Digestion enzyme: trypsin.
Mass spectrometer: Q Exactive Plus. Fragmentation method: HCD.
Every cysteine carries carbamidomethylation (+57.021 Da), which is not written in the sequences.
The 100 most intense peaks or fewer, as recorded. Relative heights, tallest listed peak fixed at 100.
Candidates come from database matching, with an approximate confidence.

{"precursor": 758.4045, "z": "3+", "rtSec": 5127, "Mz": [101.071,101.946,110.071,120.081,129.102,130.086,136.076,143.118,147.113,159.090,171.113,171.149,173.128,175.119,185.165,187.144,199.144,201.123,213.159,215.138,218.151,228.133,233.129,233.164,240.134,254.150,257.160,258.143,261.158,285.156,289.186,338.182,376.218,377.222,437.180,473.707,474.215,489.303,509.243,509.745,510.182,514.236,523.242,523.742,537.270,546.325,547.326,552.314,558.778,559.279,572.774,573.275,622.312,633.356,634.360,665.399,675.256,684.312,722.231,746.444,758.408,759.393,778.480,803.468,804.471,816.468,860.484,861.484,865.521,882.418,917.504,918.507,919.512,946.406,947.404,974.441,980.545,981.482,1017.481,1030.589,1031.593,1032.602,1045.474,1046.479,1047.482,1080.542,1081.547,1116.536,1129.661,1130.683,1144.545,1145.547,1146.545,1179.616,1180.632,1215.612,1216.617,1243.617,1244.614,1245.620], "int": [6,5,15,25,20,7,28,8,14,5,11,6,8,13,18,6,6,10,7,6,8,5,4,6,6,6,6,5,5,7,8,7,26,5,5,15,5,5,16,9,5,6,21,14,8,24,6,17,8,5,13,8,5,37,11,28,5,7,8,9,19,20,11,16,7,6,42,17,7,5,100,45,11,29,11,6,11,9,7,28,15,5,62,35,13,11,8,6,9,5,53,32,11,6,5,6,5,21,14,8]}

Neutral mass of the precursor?
From (m/z − 1.00728) × 3 we get 2272.192 Da.

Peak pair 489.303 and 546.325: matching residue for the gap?
They sit 57.022 apart, and that matches glycine (G) (residue mass 57.021).

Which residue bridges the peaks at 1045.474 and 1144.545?
The gap comes to 99.071. The residue that fits is valine (V), residue mass 99.068.

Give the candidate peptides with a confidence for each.
ASIAGHM[Oxidation]FDVVVIGGGISGLSAAK
Match probability: 0.99

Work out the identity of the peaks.
110.07: imm H | 120.08: imm F | 129.10: y1-H2O | 130.09: y1-NH3 | 143.12: internal IG-CO | 147.11: y1 | 171.11: internal IG | 171.15: internal VV-CO | 185.17: internal VI-CO | 199.14: internal VV | 201.12: y2-NH3 | 213.16: internal VI | 218.15: y2 | 228.13: internal IGG | 240.13: internal GIS-H2O | 254.15: b3-H2O | 258.14: internal GIS | 285.16: internal IGGG | 289.19: y3 | 376.22: y4 | 377.22: y4 M+1 | 473.71: b9²⁺ | 489.30: y5 | 514.24: b10-H2O²⁺ | 523.24: b10²⁺ | 523.74: b10²⁺ M+1 | 546.33: y6 | 547.33: y6 M+1 | 572.77: b11²⁺ | 573.28: b11²⁺ M+1 | 622.31: b12²⁺ | 633.36: y7 | 634.36: y7 M+1 | 684.31: b7 | 746.44: y8 | 803.47: y9 | 804.47: y9 M+1 | 860.48: y10 | 861.48: y10 M+1 | 917.50: y11 | 918.51: y11 M+1 | 919.51: y11 M+2 | 946.41: b9 | 947.40: b9 M+1 | 981.48: b10-CH4SO | 1017.48: a10 | 1030.59: y12 | 1031.59: y12 M+1 | 1032.60: y12 M+2 | 1045.47: b10 | 1046.48: b10 M+1 | 1047.48: b10 M+2 | 1080.54: b11-CH4SO | 1081.55: b11-CH4SO M+1 | 1129.66: y13 | 1144.55: b11 | 1145.55: b11 M+1 | 1146.55: b11 M+2 | 1179.62: b12-CH4SO | 1215.61: a12 | 1216.62: a12 M+1 | 1243.62: b12 | 1244.61: b12 M+1 | 1245.62: b12 M+2